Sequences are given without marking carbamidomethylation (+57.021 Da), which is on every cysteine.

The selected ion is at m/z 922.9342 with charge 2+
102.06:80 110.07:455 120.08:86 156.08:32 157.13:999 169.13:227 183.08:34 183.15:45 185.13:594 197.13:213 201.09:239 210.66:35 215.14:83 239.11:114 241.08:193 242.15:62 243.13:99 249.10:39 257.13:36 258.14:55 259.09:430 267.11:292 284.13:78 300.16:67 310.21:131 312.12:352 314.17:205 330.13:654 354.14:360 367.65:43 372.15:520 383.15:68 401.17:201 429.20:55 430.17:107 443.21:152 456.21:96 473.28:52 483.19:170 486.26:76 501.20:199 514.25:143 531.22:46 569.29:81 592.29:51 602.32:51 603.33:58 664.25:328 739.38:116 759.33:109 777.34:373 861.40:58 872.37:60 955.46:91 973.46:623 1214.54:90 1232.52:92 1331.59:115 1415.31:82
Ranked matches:
* AIEEAVSGDPVLYEHTD, confident, 99%
Modifications: none
Monoisotopic mass: 1843.8476 Da
Backbone bonds with an ion: 10 of 16
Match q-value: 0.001
Protein match: Glutathione hydrolase proenzyme (ggt, A0A0B7GPJ9)
Location: 389-405
Neutral mass: 1843.854 Da
Residues whose order the peaks leave open: A1-I2, S7-D9, P10-V11, H15-D17
Assignments:
- 157.13: a2
- 330.13: internal-EEA
- 973.46: y8
- 185.13: b2
- 372.15: y3
- 110.07: imm. H
- 259.09: internal-EE
- 777.34: y6
- 354.14: y3-H2O
- 312.12: internal-EEA-H2O
- 664.25: y5
- 267.11: internal-EH
- 201.09: internal-EA
- 169.13: internal-PV-CO
- 197.13: internal-PV
- 314.17: b3
- 501.20: y4
- 241.08: internal-EE-H2O
- 483.19: y4-H2O
- 443.21: b4
- 514.25: b5
- 310.21: internal-PVL
- 739.38: internal-PVLYEH
- 1331.59: y12
- 239.11: internal-HT
- 759.33: y6-H2O
- 430.17: internal-YEH
- 243.13: internal-IE
- 1232.52: y11
- 955.46: y8-H2O
- 1214.54: y11-H2O
- 215.14: internal-IE-CO
- 102.06: imm. E
- 486.26: a5
- 300.16: internal-EAV
- 258.14: internal-AVS
- 602.32: internal-PVLYE
- 531.22: internal-YEHT
- 249.10: internal-EH-H2O
- 183.08: internal-EA-H2O

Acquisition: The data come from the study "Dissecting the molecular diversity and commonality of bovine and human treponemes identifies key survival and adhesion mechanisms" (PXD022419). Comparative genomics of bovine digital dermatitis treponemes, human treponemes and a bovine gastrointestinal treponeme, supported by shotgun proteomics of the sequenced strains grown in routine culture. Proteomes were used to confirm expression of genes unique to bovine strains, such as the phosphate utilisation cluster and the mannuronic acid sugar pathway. Proteolytic enzyme: trypsin. Data were collected on Q Exactive.